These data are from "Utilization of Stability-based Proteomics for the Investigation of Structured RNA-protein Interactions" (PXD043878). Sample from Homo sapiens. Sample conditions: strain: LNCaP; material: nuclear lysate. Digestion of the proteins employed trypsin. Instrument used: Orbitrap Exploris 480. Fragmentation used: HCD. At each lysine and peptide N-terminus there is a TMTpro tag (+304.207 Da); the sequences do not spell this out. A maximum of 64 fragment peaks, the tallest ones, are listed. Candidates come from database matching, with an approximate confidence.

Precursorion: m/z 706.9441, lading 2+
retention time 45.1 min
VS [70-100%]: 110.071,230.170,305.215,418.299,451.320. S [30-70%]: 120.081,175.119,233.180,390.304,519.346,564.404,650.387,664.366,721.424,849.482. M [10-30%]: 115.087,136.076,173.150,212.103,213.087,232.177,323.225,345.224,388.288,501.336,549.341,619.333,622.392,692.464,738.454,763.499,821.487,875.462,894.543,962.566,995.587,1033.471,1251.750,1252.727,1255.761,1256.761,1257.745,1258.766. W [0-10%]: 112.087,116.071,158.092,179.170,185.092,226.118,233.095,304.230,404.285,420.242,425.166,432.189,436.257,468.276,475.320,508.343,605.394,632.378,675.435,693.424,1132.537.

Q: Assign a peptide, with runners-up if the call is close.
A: LTMAQLK
Posterior probability: 0.99
Close rivals: none in contention

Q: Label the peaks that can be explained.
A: 233.095 internal TM | 305.215 tag ion | 390.304 a1 | 418.299 b1 | 432.189 internal TMAQ | 451.320 y1 | 501.336 b2-H2O | 519.346 b2 | 564.404 y2 | 622.392 a3 | 632.378 b3-H2O | 650.387 b3 | 675.435 y3-NH3 | 692.464 y3 | 693.424 a4 | 721.424 b4 | 763.499 y4 | 821.487 a5 | 849.482 b5 | 894.543 y5 | 962.566 b6 | 995.587 y6

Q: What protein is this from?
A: Signal recognition particle subunit SRP72 (SRP72, O76094), residues 377 to 383.

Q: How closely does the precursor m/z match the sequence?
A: theoretical_mz=706.9432; error=+1.3 ppm.

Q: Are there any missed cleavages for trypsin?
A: No.

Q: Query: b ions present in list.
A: b1, b2, b3, b4, b5 and b6.